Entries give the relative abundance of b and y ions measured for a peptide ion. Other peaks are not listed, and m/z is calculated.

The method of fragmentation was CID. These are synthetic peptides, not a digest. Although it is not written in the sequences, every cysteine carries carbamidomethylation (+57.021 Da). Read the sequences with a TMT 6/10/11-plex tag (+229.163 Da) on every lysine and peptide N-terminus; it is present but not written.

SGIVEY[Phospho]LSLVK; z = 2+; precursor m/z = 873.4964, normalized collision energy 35
317.202 13 b1
374.224 29 b2
376.276 100 y1
475.344 50 y2
487.308 67 b3
516.291 1 y6++
586.376 49 b4
588.428 27 y3
630.346 2 y8++
675.460 39 y4
686.888 2 y9++
715.419 45 b5
788.544 28 y5
958.448 27 b6
1031.574 31 y6
1071.532 33 b7
1158.565 11 b8
1160.617 15 y7
1259.685 66 y8
1271.649 19 b9
1370.717 70 b10
1372.769 12 y9
1429.791 17 y10

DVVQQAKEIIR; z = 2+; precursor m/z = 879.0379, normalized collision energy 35
288.203 1 y2
345.197 18 b1
401.287 6 y3
444.266 13 b2
530.330 4 y4
543.334 15 b3
543.845 3 y7++
607.875 5 y8++
614.377 5 b7++
657.409 6 y9++
671.393 11 b4
678.898 22 b8++
706.943 100 y10++
735.440 27 b9++
791.982 22 b10++
799.451 13 b5
870.488 17 b6
887.588 7 y5
958.625 14 y6
1086.683 12 y7
1214.742 21 y8
1227.746 5 b7
1313.810 17 y9
1356.789 11 b8
1412.879 11 y10
1469.873 6 b9
1582.957 14 b10

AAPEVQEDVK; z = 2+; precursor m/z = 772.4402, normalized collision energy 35
301.207 27 b1
372.244 42 b2
376.276 21 y1
469.297 1 b3
475.344 90 y2
586.822 4 y8++
590.371 17 y3
598.340 23 b4
622.340 5 y9++
697.408 15 b5
719.414 13 y4
825.467 11 b6
847.472 17 y5
946.541 21 y6
954.509 14 b7
1069.536 98 b8
1075.583 4 y7
1168.605 16 b9
1172.636 100 y8
1243.673 25 y9

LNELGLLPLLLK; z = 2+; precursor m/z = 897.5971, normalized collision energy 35
343.254 4 b1
376.276 18 y1
457.297 5 b2
489.360 17 y2
586.340 21 b3
602.444 10 y3
669.452 1 y10++
699.424 18 b4
715.528 3 y4
756.445 16 b5
812.581 100 y5
869.529 72 b6
925.665 21 y6
982.613 80 b7
1038.749 6 y7
1079.666 1 b8
1095.770 18 y8
1192.750 8 b9
1208.854 13 y9
1305.834 12 b10
1337.897 2 y10
1418.918 9 b11
1451.940 8 y11